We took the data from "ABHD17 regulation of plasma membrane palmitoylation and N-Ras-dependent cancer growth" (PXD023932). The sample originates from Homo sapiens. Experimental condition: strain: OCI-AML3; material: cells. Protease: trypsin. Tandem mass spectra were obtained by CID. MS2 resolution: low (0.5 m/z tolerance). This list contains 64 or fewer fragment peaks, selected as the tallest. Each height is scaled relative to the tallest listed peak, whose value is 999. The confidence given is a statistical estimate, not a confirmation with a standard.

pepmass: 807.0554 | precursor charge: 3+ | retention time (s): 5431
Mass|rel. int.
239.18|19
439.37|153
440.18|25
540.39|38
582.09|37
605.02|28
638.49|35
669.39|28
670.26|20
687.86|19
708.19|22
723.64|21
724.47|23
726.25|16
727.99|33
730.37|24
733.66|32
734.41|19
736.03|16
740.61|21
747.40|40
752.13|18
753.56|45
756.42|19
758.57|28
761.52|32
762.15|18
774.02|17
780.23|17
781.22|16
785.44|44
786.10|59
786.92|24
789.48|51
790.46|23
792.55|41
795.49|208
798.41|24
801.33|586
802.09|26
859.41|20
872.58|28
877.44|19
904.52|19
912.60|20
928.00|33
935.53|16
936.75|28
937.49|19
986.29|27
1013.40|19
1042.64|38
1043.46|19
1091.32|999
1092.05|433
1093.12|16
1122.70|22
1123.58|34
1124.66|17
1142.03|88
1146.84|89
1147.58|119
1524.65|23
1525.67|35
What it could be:
- HTPLVEFEEEESDK(tmt)RESE (almost certain, 99%)
Error: +2.2 ppm
Intensity explained: 52%
Bonds covered: 10 of 17
From protein: Methylcrotonoyl-CoA carboxylase subunit alpha, mitochondrial (MCCC1, Q96RQ3)
Position in protein: 708-725
Protein's organism: Homo sapiens
Precursor neutral mass: 2418.144 Da
Residues the ladder does not order: E6-F7, S12-D13, K14-E18
Fragment assignments: 439.37 -> y(5)++, 540.39 -> y(7)++, 605.02 -> y(8)++, 669.39 -> y(9)++, 798.41 -> y(11)++, 936.75 -> y(13)++, 986.29 -> y(14)++, 1042.64 -> y(15)++, 1091.32 -> y(16)++, 1142.03 -> y(17)++, 761.52 -> y(17)+++, 859.41 -> y(5)-H2O, 789.48 -> y(11)-H2O++, 1524.65 -> b(13)-H2O, 801.33 -> parent-H2O+++